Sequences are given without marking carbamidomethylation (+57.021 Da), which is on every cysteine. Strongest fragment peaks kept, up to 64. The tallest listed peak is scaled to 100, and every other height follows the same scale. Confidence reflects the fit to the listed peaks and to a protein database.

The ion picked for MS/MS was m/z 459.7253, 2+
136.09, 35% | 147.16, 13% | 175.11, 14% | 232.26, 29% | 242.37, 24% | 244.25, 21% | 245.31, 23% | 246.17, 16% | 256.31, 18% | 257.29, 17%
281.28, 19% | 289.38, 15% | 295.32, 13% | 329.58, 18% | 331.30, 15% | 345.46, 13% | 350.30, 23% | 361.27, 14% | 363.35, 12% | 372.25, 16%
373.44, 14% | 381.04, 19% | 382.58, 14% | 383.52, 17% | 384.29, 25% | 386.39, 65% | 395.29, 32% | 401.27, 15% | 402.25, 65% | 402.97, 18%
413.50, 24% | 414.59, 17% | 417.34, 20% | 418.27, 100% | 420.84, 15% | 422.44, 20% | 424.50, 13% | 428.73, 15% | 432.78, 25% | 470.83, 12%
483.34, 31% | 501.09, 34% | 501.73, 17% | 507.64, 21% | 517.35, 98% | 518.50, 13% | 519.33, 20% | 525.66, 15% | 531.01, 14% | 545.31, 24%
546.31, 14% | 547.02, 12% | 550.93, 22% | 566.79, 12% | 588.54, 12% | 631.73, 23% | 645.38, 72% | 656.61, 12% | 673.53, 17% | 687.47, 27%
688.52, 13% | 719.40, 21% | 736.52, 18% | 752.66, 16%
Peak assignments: 175.11 y1 +R, 232.26 y2 +G, 418.27 y3 +W, 517.35 y4 +V, 645.38 y6 +GA, 395.29 y8^2+ +GS, 402.25 b5, 401.27 y3-NH3, 483.34 b6-H2O, 518.50 y4 isotope
Match: (ac)-SGSGAVWGR
Confidence: 99%
Other contenders: none found
Mods: acetylation on the N-terminus
Explained intensity: 31%
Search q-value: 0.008
Precursor neutral mass: 917.436 Da
Residues the ladder does not order: G2-S3, G4-A5

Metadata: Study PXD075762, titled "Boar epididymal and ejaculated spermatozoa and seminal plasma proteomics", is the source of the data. The biological material was derived from Sus scrofa domesticus. Enzyme used for proteolysis: trypsin. The fragmentation method was CID, and the measurements were made on LTQ Orbitrap Velos. Low-resolution MS/MS; allow 0.5 m/z on fragment masses.